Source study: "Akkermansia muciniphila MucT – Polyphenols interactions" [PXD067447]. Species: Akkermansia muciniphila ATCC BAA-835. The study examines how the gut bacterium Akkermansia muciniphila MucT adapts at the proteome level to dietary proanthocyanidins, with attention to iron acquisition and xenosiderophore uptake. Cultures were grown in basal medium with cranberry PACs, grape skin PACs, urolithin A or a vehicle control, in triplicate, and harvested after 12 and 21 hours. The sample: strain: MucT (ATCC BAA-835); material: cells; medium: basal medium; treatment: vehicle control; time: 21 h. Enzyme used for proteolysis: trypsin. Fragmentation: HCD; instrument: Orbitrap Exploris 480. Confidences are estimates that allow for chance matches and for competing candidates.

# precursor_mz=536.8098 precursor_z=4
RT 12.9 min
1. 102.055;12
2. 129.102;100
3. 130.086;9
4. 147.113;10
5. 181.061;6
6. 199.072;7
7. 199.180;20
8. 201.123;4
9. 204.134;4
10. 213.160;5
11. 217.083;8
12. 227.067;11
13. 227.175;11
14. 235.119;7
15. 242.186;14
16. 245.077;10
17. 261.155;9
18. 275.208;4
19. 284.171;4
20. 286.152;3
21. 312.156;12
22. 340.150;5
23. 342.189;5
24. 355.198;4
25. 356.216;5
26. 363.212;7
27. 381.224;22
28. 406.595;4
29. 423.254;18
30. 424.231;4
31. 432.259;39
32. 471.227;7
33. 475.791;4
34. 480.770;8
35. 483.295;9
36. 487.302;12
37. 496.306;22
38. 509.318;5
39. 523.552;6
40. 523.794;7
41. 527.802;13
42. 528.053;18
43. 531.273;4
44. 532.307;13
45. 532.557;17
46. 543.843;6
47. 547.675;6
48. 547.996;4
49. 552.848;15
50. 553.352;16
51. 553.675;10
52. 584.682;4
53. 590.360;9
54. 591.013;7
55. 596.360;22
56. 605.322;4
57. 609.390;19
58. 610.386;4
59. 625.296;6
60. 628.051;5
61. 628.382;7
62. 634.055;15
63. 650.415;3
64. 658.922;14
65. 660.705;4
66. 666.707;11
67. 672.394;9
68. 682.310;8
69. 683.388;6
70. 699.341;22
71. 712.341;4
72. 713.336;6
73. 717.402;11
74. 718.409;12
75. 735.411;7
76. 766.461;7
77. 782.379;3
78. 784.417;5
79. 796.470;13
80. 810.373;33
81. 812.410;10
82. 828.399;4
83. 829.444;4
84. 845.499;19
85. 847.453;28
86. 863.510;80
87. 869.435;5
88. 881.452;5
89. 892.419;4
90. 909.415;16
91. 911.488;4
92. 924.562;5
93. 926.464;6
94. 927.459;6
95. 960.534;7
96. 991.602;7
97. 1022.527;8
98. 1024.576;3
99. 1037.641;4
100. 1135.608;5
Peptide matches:
1. EDIERGQVIIKPGTVKPHK 99%
Monoisotopic mass: 2143.2113 Da; Cleavages seen: 14 of 18; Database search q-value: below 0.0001; Organism: Akkermansia muciniphila; Observed mass: 2143.210 Da; Order not fixed by the main ion series: R5-Q7, G13-V15
Peak annotations: 147.113 (y1), 284.171 (y2), 381.224 (y3), 509.318 (y4), 766.461 (y7), 863.510 (y8), 432.259 (y8++), 991.602 (y9), 496.306 (y9++), 552.848 (y10++), 609.390 (y11++), 406.595 (y11+++), 658.922 (y12++), 553.352 (y15+++), 596.360 (y16+++), 634.055 (y17+++), 475.791 (y17++++), 672.394 (y18+++), 245.077 (b2), 927.459 (b8), 666.707 (b18+++), 129.102 (y1-H2O), 130.086 (y1-NH3), 363.212 (y3-H2O), 845.499 (y8-H2O), 423.254 (y8-H2O++), 487.302 (y9-H2O++), 543.843 (y10-H2O++), 650.415 (y12-NH3++), 227.067 (b2-H2O), 340.150 (b3-H2O), 625.296 (b5-H2O), 682.310 (b6-H2O), 810.373 (b7-H2O), 1022.527 (b9-H2O), 1135.608 (b10-H2O), 102.055 (a1), 217.083 (a2), 532.307 (prec-H2O++++), 532.557 (prec-NH3++++), 199.180 (internal II-CO), 201.123 (internal TV), 213.160 (internal VI), 227.175 (internal II), 235.119 (internal PH), 242.186 (internal IK), 286.152 (internal ER), 342.189 (internal RGQ), 355.198 (internal PGTV), 471.227 (internal ERGQ), 483.295 (internal PGTVK)